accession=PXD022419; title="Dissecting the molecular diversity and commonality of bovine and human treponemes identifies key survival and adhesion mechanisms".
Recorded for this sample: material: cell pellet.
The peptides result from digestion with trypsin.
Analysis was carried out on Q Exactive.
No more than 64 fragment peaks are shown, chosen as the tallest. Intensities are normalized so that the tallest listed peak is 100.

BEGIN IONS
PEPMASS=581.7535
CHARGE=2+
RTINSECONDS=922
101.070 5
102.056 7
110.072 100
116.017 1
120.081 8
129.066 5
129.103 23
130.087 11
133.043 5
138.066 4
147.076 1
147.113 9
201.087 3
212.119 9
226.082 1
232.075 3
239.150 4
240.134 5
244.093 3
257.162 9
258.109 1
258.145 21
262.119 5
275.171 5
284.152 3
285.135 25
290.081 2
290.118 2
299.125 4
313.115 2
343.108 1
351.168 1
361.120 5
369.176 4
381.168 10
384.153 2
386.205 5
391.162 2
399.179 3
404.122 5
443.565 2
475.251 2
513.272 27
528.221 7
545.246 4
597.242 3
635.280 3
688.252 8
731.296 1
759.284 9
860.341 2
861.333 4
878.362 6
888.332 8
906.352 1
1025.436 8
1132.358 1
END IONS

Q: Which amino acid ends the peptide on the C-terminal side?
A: It is lysine (K).

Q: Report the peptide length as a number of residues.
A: Its length is 9 residues.

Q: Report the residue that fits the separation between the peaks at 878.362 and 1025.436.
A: They sit 147.074 apart, and that matches phenylalanine (F) (residue mass 147.068).

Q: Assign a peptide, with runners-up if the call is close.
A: HFNEC(cam)AEQK
Confidence in the match: very strong

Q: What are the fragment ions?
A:
101.070 immonium Q
102.056 immonium E
110.072 immonium H
120.081 immonium F
129.103 y1-H2O
130.087 y1-NH3
133.043 immonium C(cam)
147.113 y1
201.087 int AE
226.082 int NE-H2O
232.075 int C(cam)A
244.093 int NE
257.162 y2-H2O
258.109 int EQ
258.145 y2-NH3
262.119 int FN
275.171 y2
285.135 b2
290.081 int EC(cam)
343.108 int EC(cam)A-H2O
361.120 int EC(cam)A
381.168 b3-H2O
386.205 y3-H2O
391.162 int FNE
399.179 b3
404.122 int NEC(cam)
475.251 y4
528.221 b4
635.280 y5
688.252 b5
731.296 a6
759.284 b6
860.341 a7
878.362 y7
888.332 b7
1025.436 y8

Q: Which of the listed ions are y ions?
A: y1, y2, y4, y5, y7 and y8.

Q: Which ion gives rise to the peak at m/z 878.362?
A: The ion y7 accounts for m/z 878.362: the last 7 residues (NECAEQK), charge 1+.

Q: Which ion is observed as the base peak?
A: The ion immonium H accounts for m/z 110.072: the immonium ion of histidine.

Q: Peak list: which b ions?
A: b2, b3, b4, b5, b6 and b7.